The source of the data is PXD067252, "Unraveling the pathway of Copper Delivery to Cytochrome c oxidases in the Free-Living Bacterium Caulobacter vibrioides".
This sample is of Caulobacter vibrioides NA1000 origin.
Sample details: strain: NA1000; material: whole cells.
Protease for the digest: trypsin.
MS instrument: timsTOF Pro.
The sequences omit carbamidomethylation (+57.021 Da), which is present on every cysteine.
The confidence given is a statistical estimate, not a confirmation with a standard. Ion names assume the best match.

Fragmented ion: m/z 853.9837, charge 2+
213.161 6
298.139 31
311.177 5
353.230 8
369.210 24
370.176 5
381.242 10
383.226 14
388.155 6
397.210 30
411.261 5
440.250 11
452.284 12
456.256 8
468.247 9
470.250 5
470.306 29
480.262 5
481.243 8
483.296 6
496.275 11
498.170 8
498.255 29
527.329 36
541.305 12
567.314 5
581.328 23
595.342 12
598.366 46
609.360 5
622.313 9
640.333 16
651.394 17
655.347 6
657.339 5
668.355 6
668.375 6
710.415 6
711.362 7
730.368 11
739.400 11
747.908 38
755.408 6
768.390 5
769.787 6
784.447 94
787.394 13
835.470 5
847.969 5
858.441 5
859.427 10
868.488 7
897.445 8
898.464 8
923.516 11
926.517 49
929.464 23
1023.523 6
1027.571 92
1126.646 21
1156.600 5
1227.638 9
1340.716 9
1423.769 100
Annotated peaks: 470.306 [y4], 527.329 [y5], 598.366 [y6], 784.447 [y7], 926.517 [y9], 1027.571 [y10], 1126.646 [y11], 1423.769 [y14], 747.908 [y15++], 213.161 [b2], 381.242 [b4], 452.284 [b5], 581.328 [b6], 923.516 [b10], 655.347 [y13-NH3++], 739.400 [y15-NH3++], 298.139 [int(PAE)], 397.210 [int(PAEV)], 498.255 [int(PAEVT)]
Best candidate: VIAPAEVTAAWAGPVVR
Estimated probability: 0.99
Formula: C79H127N21O21
Bonds covered: 11 of 16
Protein match: tRNA 5-methylaminomethyl-2-thiouridine biosynthesis bifunctional protein MnmC (mnmC, Q9AA58)
Position in protein: 377-393
Measured neutral mass: 1705.953 Da